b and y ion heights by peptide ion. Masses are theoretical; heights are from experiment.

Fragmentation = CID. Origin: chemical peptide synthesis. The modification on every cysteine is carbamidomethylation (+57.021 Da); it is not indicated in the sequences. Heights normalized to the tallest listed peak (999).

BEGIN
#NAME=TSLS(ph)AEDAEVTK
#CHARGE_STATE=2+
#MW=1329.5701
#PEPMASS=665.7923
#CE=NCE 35
|m/z|abundance|label|
|-----|-----|-----|
|1184.472|30|b11|
|1142.498|30|y10|
|1029.414|170|y9|
|984.356|10|b9|
|862.415|90|y8|
|855.313|30|b8|
|791.378|230|y7|
|784.276|60|b7|
|615.268|40|y11++|
|571.753|999|y10++|
|547.309|140|y5|
|540.207|20|b5|
|515.210|10|y9++|
|476.271|90|y4|
|469.169|10|b4|
|431.711|20|y8++|
|396.193|30|y7++|
|347.229|90|y3|
|302.171|10|b3|
|248.160|50|y2|
END

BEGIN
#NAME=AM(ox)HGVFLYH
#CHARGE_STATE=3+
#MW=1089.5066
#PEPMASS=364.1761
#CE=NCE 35
|m/z|abundance|label|
|-----|-----|-----|
|772.381|20|b7|
|659.297|70|b6|
|579.293|999|y4|
|512.229|539|b5|
|510.242|300|y8++|
|468.226|50|b8++|
|436.724|90|y7++|
|432.224|859|y3|
|413.160|90|b4|
|386.694|70|b7++|
|356.139|100|b3|
|339.684|30|y5++|
|330.152|260|b6++|
|319.140|460|y2|
|290.150|959|y4++|
|256.618|390|b5++|
|219.080|20|b2|
|216.616|90|y3++|
|207.084|20|b4++|
|156.077|240|y1|
END

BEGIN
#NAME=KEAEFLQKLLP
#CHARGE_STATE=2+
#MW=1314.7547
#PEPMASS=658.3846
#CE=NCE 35
|m/z|abundance|label|
|-----|-----|-----|
|1200.699|30|b10|
|1187.667|20|y10|
|1087.615|50|b9|
|974.531|30|b8|
|846.436|60|b7|
|718.377|20|b6|
|605.293|80|b5|
|600.853|999|b10++|
|598.392|20|y5|
|594.337|20|y10++|
|544.311|50|b9++|
|529.816|20|y9++|
|494.297|30|y8++|
|487.769|10|b8++|
|470.334|10|y4|
|458.225|20|b4|
|258.145|10|b2|
|229.155|20|y2|
END

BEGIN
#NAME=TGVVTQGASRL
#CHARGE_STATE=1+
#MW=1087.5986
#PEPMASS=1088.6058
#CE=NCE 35
|m/z|abundance|label|
|-----|-----|-----|
|987.558|40|y10|
|957.511|999|b10|
|930.537|40|y9|
|831.468|50|y8|
|801.410|60|b9|
|732.400|110|y7|
|714.378|150|b8|
|643.341|30|b7|
|631.352|80|y6|
|586.320|100|b6|
|503.294|90|y5|
|458.261|20|b5|
|446.272|30|y4|
END

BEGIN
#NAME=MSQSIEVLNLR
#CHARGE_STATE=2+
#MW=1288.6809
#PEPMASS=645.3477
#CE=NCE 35
|m/z|abundance|label|
|-----|-----|-----|
|1158.648|20|y10|
|1115.577|40|b10|
|1071.616|30|y9|
|1002.492|50|b9|
|943.557|280|y8|
|888.450|150|b8|
|856.525|170|y7|
|775.365|100|b7|
|743.441|999|y6|
|676.297|60|b6|
|614.398|250|y5|
|579.828|80|y10++|
|547.254|160|b5|
|536.311|170|y9++|
|515.330|360|y4|
|434.170|60|b4|
|402.246|380|y3|
|347.138|30|b3|
|288.203|70|y2|
END

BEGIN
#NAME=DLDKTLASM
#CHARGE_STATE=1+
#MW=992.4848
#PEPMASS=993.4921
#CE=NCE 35
|m/z|abundance|label|
|-----|-----|-----|
|878.465|150|y8|
|844.441|599|b8|
|765.381|110|y7|
|757.409|999|b7|
|686.372|400|b6|
|650.354|160|y6|
|573.288|210|b5|
|522.259|20|y5|
|472.240|100|b4|
|344.145|20|b3|
END

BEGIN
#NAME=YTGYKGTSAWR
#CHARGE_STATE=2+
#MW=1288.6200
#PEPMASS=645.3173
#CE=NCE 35
|m/z|abundance|label|
|-----|-----|-----|
|1126.564|10|y10|
|1115.516|60|b10|
|1025.516|210|y9|
|968.495|90|y8|
|929.436|40|b9|
|858.399|20|b8|
|805.432|460|y7|
|771.367|40|b7|
|677.337|999|y6|
|670.320|20|b6|
|620.315|130|y5|
|613.298|230|b5|
|563.786|360|y10++|
|558.261|30|b10++|
|519.267|160|y4|
|513.262|480|y9++|
|485.203|150|b4|
|465.222|20|b9++|
|432.235|50|y3|
|403.219|110|y7++|
|386.187|20|b7++|
|361.198|50|y2|
|339.172|20|y6++|
|322.140|80|b3|
|265.118|70|b2|
END